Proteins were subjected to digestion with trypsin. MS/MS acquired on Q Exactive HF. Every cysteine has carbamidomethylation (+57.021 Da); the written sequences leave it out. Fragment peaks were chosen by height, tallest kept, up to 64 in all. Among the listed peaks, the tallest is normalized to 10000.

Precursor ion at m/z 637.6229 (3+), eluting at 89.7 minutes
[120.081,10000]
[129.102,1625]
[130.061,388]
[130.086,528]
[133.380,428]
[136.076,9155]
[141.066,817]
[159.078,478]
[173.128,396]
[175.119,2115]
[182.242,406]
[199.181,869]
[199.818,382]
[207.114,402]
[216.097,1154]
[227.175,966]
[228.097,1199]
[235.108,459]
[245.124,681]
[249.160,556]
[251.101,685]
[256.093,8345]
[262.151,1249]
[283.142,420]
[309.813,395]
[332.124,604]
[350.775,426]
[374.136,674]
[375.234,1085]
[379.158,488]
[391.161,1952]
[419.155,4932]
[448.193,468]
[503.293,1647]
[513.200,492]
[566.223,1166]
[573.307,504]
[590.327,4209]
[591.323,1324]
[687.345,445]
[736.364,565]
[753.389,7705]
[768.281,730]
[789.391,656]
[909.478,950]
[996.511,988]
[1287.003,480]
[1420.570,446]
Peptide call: [Delta:H(2)C(2)]-NDYFSDFSGVYSQISR (fairly high)
Monoisotopic mass: 1909.8483 Da
Share of listed intensity explained: 82%
Backbone bonds with an ion: 13 of 15
Precursor neutral mass: 1909.847 Da
Residues whose order the peaks leave open: S5-D6, G9-V10
Fragment annotation:
[120.081,10000] <imm. F>
[129.102,1625] <unknown>
[130.061,388] <unknown>
[130.086,528] <unknown>
[133.380,428] <unknown>
[136.076,9155] <imm. Y>
[141.066,817] <b1>
[159.078,478] <unknown>
[173.128,396] <unknown>
[175.119,2115] <y1>
[182.242,406] <unknown>
[199.181,869] <unknown>
[199.818,382] <unknown>
[207.114,402] <internal FS-28>
[216.097,1154] <internal SQ>
[227.175,966] <unknown>
[228.097,1199] <a2>
[235.108,459] <internal FS>
[245.124,681] <y2-17>
[249.160,556] <unknown>
[251.101,685] <internal YS>
[256.093,8345] <b2>
[262.151,1249] <y2>
[283.142,420] <unknown>
[309.813,395] <unknown>
[332.124,604] <unknown>
[350.775,426] <unknown>
[374.136,674] <unknown>
[375.234,1085] <y3>
[379.158,488] <internal YSQ>
[391.161,1952] <a3>
[419.155,4932] <b3>
[448.193,468] <unknown>
[503.293,1647] <y4>
[513.200,492] <internal DYFS>
[566.223,1166] <b4>
[573.307,504] <unknown>
[590.327,4209] <y5>
[591.323,1324] <unknown>
[687.345,445] <unknown>
[736.364,565] <y6-17>
[753.389,7705] <y6>
[768.281,730] <b6>
[789.391,656] <unknown>
[909.478,950] <y8>
[996.511,988] <y9>
[1287.003,480] <unknown>
[1420.570,446] <unknown>